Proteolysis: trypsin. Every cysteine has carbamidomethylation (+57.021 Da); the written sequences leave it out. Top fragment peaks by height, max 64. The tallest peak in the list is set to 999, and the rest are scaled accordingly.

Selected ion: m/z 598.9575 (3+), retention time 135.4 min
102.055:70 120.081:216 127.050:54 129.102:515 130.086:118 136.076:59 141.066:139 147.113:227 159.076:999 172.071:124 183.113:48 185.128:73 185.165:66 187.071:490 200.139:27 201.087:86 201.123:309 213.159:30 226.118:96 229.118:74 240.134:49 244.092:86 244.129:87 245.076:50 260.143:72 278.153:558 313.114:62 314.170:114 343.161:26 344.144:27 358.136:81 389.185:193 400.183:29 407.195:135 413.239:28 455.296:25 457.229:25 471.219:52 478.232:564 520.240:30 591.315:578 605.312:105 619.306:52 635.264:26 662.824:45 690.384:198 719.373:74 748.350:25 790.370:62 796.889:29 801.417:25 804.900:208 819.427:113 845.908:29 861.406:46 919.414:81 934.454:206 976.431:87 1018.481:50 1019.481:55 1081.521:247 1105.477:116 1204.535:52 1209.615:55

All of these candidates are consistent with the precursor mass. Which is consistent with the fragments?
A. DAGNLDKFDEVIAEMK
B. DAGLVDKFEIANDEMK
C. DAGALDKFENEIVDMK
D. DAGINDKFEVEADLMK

(A)
b and y ion matches: 22 for A, 6 for B, 5 for C and 12 for D.

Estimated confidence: 99%
Fragment annotation: 102.055 [imm E], 120.081 [imm F], 129.102 [y1-H2O], 130.086 [y1-NH3], 147.113 [y1], 159.076 [a2], 172.071 [int(GN)], 185.128 [int(IA)], 185.165 [int(VI-CO)], 187.071 [b2], 201.087 [int(AE)], 201.123 [int(LD-CO)], 213.159 [int(VI)], 229.118 [int(LD)], 244.092 [b3], 244.129 [int(DK)], 245.076 [int(DE)], 260.143 [y2-H2O], 278.153 [y2], 314.170 [int(IAE)], 343.161 [int(NLD)], 344.144 [int(DEV)], 358.136 [b4], 389.185 [y3-H2O], 400.183 [int(GNLD)], 407.195 [y3], 413.239 [int(EVIA)], 457.229 [int(DEVI)], 471.219 [b5], 478.232 [y4], 520.240 [int(KFDE)], 591.315 [y5], 605.312 [y10²⁺], 662.824 [y11²⁺], 690.384 [y6], 719.373 [y12²⁺], 801.417 [y7-H2O], 804.900 [y14²⁺], 819.427 [y7], 861.406 [b8], 934.454 [y8], 976.431 [b9], 1081.521 [y9], 1105.477 [b10], 1204.535 [b11], 1209.615 [y10]